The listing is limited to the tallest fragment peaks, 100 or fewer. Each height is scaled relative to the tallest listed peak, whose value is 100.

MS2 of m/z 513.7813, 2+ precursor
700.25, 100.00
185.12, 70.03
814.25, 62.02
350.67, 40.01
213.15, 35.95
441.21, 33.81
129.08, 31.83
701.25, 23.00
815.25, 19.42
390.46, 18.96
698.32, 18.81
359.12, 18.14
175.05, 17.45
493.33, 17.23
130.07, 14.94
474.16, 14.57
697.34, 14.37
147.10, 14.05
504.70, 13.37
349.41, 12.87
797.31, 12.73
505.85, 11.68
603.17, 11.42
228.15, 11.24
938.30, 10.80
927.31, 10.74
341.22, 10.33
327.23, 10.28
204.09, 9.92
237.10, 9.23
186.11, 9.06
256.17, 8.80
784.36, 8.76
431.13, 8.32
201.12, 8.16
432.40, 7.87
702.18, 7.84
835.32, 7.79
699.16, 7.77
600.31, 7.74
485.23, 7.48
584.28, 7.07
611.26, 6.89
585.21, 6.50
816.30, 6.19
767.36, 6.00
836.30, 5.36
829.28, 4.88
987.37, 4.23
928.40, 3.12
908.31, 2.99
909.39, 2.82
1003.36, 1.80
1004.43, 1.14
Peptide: VLNPEDIAR, probability 99%
Intensity explained: 57%; Cleavages seen: 7 of 8; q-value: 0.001; Measured neutral mass: 1025.548 Da
Assigned peaks: 700.25 y6 | 185.12 a2 | 814.25 y7 | 350.67 y6²⁺ | 213.15 b2 | 701.25 y6+i | 815.25 y7+i | 359.12 y3 | 175.05 y1 | 474.16 y4 | 504.70 prec-H2O²⁺ | 797.31 y7-NH3 | 603.17 y5 | 927.31 y8 | 341.22 y3-H2O | 327.23 b3 | 835.32 b8-NH3 | 836.30 b8-NH3+i | 928.40 y8+i

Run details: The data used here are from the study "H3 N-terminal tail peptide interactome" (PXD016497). Organism(s): Xenopus laevis. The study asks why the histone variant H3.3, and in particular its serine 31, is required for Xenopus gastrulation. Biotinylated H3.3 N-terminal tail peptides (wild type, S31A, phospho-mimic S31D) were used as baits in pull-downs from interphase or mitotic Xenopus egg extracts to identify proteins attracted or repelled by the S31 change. Recorded for this sample: material: egg extract; extract: biotinylated H3.3 N-terminal tail peptide pull-down, streptavidin beads. Digestion enzyme: trypsin. Fragmentation: HCD; instrument: Orbitrap Fusion. Expect fragment mass errors of up to 0.5 m/z.